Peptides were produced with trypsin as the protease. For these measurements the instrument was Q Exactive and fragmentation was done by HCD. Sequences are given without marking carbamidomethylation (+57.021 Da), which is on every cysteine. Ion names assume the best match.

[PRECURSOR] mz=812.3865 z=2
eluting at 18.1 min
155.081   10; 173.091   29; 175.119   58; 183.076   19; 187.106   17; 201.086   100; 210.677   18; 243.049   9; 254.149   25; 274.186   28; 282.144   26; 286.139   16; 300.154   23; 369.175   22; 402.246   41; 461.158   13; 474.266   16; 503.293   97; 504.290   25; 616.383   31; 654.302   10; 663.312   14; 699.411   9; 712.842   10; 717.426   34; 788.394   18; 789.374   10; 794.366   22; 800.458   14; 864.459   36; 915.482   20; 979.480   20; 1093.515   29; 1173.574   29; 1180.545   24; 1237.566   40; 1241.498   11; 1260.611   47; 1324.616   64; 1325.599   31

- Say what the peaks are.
  175.119	y_1
274.186	y_2
402.246	y_3
503.293	y_4
616.383	y_5
717.426	y_6
864.459	y_7
979.480	y_8
1093.515	y_9
1180.545	y_10
1237.566	y_11
1324.616	y_12
201.086	b_2
300.154	b_3
699.411	y_6-H2O
800.458	y_7-CH4SO
915.482	y_8-CH4SO
1260.611	y_12-CH4SO
654.302	y_12-NH3(2+)
183.076	b_2-H2O
282.144	b_3-H2O
369.175	b_4-H2O
173.091	a_2
187.106	VS internal

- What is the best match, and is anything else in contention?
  {"EAVSGSNDM[Oxidation]TITQVR": "99%"}

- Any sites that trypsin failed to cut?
  Count: 0.

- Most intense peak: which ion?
  m/z 201.086 is identified as b_2, representing the first 2 residues (EA), charge 1+.

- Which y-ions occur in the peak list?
  y1, y2, y3, y4, y5, y6, y7, y8, y9, y10, y11 and y12.

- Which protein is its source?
  Sulfoquinovosyl transferase SQD2 (SQD2, Q8S4F6), residues 69 to 83 (shared; other genes: 1).